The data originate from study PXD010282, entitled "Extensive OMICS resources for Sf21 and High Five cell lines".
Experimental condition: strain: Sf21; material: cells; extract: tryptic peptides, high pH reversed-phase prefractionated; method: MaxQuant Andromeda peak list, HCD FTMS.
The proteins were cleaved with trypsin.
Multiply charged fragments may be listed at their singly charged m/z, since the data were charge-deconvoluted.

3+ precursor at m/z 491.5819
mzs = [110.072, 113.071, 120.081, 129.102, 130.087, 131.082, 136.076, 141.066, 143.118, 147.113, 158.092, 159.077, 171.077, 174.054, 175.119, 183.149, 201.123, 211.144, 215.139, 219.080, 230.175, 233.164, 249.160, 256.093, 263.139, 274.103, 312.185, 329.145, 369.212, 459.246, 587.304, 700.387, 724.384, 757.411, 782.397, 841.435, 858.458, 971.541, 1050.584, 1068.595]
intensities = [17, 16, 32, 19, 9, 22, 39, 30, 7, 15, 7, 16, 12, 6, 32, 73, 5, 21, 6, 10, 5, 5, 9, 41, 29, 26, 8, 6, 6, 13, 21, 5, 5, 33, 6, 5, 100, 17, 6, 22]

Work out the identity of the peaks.
175.119	y(1)+ +R
459.246	y(3)+ +FH
587.304	y(4)+ +Q
700.387	y(5)+ +I
757.411	y(6)+ +G
858.458	y(7)+ +T
971.541	y(8)+ +I
1068.595	y(9)+ +P
159.077	b(2)+ +GT
274.103	b(3)+ +D
158.092	y(1)-NH3+
841.435	y(7)-NH3+
1050.584	y(9)-H2O+
141.066	b(2)-H2O+
256.093	b(3)-H2O+
131.082	a(2)+
183.149	PI-CO internal
211.144	PI internal
215.139	IT internal
369.212	PITG internal
110.072	imm(H)
120.081	imm(F)

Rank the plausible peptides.
GTDMPITGIQFHR
Confidence: confident